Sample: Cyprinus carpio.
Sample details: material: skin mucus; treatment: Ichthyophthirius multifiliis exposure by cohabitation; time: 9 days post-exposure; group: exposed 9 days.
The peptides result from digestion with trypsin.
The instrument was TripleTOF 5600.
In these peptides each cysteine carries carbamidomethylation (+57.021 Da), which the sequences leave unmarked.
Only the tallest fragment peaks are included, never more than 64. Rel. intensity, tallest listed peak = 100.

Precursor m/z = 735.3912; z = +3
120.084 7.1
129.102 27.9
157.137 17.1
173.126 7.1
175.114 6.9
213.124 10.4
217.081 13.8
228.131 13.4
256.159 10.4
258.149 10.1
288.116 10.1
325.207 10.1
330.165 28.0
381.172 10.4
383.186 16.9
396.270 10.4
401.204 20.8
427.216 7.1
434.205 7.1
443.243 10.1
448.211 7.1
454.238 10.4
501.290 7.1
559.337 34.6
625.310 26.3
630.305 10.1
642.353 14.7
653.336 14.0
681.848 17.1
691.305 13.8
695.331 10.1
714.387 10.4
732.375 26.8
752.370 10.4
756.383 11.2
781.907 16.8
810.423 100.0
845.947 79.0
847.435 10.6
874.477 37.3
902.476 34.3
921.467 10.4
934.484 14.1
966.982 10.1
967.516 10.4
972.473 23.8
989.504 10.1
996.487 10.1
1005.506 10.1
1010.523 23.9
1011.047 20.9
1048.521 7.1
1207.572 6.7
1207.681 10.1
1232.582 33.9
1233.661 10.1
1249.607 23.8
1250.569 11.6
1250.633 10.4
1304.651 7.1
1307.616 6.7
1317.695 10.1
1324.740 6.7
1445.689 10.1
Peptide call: AISELAGVTLPYDTVDEVRR
Certainty: 0.99
Not ruled out: n/a
Elemental formula: C96H158N26O33; Precursor mass error: +1.5 ppm; Measured neutral mass: 2203.152 Da; Residues the ladder does not order: A1-I2, S3-E4, P11-Y12, T14-D16, E17-R20
Peak annotations: y4 559.337; y7 874.477; y8 989.504; y10 1249.607; y10^2+ 625.310; y11^2+ 681.848; y12^2+ 732.375; y13^2+ 781.907; y14^2+ 810.423; y15^2+ 845.947; y16^2+ 902.476; y18^2+ 1010.523; b4 401.204; b7 642.353; y8-17 972.473; y10-17 1232.582; b4-18 383.186; a2 157.137; int. SE 217.081; int. ISE 330.165